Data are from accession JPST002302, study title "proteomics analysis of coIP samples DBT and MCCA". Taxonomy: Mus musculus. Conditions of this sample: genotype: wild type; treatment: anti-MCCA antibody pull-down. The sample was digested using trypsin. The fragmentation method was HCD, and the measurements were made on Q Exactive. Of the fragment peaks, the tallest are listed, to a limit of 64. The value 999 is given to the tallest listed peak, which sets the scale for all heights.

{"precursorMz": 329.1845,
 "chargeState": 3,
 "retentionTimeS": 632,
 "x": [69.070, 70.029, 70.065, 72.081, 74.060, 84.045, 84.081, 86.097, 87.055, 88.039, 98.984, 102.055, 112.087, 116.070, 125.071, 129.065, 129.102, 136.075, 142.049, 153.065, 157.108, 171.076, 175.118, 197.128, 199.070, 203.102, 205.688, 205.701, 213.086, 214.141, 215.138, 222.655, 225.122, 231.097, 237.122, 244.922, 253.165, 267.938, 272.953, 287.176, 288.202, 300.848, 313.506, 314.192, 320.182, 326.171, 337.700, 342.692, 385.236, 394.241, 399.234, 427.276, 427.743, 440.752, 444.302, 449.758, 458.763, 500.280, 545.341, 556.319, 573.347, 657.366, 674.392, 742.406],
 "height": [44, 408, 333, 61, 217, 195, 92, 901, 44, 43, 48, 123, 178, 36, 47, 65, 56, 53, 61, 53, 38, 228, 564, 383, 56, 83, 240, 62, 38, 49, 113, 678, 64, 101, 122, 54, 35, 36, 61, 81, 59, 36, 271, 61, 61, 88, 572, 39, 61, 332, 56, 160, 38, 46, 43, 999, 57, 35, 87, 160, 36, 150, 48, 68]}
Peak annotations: 175.118 = y1+; 288.202 = y2+; 444.302 = y3+; 222.655 = y3++; 674.392 = y5+; 337.700 = y5++; 142.049 = b1+; 213.086 = b2+; 157.108 = y1-H2O+; 427.276 = y3-NH3+; 214.141 = y3-NH3++; 657.366 = y5-NH3+; 500.280 = internal ETRL; 72.081 = V immonium; 74.060 = T immonium; 84.045 = E-H2O immonium; 86.097 = L/I immonium; 88.039 = D immonium; 102.055 = E immonium; 112.087 = R-NH3 immonium
ID: (+26)-DAVETRLR, probability 45%; alternatively (+26)-DAVTERLR, probability 40%
The peaks leave doubt about the order of one residue pair.